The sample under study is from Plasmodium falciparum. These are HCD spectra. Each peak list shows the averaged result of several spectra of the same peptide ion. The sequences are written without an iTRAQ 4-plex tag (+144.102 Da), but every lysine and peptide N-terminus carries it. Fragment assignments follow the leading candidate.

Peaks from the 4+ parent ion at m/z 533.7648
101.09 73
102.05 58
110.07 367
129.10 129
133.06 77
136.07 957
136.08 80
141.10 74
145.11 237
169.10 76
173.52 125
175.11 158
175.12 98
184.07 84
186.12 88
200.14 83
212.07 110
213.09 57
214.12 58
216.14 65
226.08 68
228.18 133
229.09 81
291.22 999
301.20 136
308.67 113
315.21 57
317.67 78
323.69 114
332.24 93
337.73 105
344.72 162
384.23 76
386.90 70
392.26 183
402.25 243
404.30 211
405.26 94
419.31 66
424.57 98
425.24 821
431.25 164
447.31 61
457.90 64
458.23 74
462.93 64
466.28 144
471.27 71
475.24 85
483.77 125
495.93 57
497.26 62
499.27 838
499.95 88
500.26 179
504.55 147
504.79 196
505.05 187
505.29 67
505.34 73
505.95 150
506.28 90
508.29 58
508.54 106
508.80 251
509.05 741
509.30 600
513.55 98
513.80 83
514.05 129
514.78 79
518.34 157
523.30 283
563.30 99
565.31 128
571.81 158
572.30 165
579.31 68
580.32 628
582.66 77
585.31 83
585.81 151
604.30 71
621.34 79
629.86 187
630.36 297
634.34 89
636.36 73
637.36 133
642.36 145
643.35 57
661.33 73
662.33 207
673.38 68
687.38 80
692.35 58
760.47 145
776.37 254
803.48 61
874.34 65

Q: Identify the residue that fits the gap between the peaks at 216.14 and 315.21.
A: Gap 99.07: valine (V), residue mass 99.07.

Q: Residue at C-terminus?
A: Residue: lysine (K).

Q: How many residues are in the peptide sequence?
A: Residue count: 15.

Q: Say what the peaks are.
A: y1 = 291.22, y4(2+) = 337.73, y5 = 803.48, y5(2+) = 402.25, y6(2+) = 466.28, y7(2+) = 523.30, y8(2+) = 580.32, y9(2+) = 629.86, b1 = 216.14, b2 = 315.21, b6 = 874.34, y7-NH3(2+) = 514.78, y8-NH3(2+) = 571.81, y9-NH3(2+) = 621.34, b3-H3PO4 = 384.23, b4-H3PO4 = 499.27, b5-H3PO4 = 662.33, b6-H3PO4 = 776.37, imm(E) = 102.05, imm(Y) = 136.07, tag ion = 145.11, b4-H3PO4 isotope = 500.26, y8-NH3(2+) isotope = 572.30

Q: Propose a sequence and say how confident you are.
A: AVS[Phospho]DYNVNNQEVQRK [near certain]

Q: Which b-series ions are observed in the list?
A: b1, b2 and b6.

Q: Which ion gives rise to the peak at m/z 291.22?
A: The peak at m/z 291.22 is the ion y1, which here means the last residue (K), charge 1+.